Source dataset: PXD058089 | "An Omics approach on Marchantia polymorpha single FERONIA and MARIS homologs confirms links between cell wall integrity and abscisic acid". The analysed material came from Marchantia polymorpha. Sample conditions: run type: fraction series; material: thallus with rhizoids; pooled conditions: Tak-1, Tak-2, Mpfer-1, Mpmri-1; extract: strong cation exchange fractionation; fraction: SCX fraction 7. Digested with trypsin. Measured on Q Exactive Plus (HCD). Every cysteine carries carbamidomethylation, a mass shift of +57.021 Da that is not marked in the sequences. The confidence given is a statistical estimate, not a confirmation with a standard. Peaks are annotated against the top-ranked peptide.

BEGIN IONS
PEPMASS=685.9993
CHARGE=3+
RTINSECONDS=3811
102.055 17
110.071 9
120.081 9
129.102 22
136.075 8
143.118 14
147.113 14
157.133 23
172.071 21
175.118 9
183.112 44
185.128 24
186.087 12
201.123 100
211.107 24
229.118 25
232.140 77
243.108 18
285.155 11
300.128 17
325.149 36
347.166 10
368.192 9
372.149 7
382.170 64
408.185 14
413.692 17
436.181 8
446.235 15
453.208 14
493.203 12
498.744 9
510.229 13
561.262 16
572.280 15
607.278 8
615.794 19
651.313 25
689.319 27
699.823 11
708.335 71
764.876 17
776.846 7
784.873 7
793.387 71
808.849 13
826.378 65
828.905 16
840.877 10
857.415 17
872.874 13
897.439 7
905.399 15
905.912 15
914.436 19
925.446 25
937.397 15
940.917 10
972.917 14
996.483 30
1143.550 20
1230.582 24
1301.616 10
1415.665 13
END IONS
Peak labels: y1 at 175.118, y2 at 232.140, y3 at 347.166, y4 at 446.235, y5 at 561.262, y6 at 689.319, y7 at 826.378, y7^2+ at 413.692, y8 at 925.446, y9 at 996.483, y9^2+ at 498.744, y10 at 1143.550, y10^2+ at 572.280, y11 at 1230.582, y11^2+ at 615.794, y12 at 1301.616, y12^2+ at 651.313, y13 at 1415.665, y13^2+ at 708.335, y14^2+ at 764.876, y15^2+ at 793.387, y16^2+ at 828.905, y17^2+ at 857.415, y18^2+ at 914.436, b2 at 229.118, y11-17^2+ at 607.278, y13-17^2+ at 699.823, y15-17^2+ at 784.873, b2-18 at 211.107, b3-18 at 325.149, b4-18 at 382.170, b5-18 at 453.208, b6-18 at 510.229, a1 at 102.055, a2 at 201.123, int(NG) at 172.071, int(NA) at 186.087, int(NGA) at 243.108, int(GIN) at 285.155, int(NGAG) at 300.128, imm H at 110.071, imm F at 120.081
Proposed peptides: {"EVNGAGINASFAVHQDVDGR": "secure, 99%"}
Mods: none | Chemical formula: C86H134N28O31 | Calculated monoisotopic mass: 2054.9770 Da | Cleavages seen: 18 of 19 | Neutral mass: 2054.976 Da